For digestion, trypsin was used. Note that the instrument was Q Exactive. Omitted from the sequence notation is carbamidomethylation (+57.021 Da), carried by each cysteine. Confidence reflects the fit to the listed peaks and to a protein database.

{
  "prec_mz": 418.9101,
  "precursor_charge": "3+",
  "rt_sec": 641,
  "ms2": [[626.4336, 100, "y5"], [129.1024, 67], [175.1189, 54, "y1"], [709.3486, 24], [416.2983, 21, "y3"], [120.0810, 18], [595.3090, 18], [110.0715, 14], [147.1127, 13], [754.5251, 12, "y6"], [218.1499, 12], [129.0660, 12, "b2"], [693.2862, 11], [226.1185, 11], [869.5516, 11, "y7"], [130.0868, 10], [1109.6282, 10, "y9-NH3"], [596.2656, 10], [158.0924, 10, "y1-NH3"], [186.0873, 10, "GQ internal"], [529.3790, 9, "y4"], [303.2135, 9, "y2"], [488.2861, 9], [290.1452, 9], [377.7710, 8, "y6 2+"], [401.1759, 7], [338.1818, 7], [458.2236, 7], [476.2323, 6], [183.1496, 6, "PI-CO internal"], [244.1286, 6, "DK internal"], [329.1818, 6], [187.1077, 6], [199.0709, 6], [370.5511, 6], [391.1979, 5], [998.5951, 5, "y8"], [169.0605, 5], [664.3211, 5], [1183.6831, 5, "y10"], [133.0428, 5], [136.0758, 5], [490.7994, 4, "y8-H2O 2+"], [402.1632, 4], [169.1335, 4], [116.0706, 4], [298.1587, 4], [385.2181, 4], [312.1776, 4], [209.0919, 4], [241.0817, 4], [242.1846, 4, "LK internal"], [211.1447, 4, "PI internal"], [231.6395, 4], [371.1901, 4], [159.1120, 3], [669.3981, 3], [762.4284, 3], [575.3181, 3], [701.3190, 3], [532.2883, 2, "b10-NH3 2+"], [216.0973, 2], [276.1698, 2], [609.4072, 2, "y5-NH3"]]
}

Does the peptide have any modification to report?
None to report.

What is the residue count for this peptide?
A total of 11 residues.

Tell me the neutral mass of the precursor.
(m/z − 1.00728) × 3 = 1253.708 Da.

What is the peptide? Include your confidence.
{"AGQEDKPILKR": "confident"}

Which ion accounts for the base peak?
At m/z 626.4336 the ion is y5, which denotes the last 5 residues (PILKR), charge 1+.

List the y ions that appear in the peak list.
y1, y2, y3, y4, y5, y6, y7, y8 and y10.

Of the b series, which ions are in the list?
b2.

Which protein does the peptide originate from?
Sodium/potassium-transporting ATPase subunit alpha (LOC411083, A0A7M7IHQ2), residues 453 to 463; it is shared, with other genes numbering 1.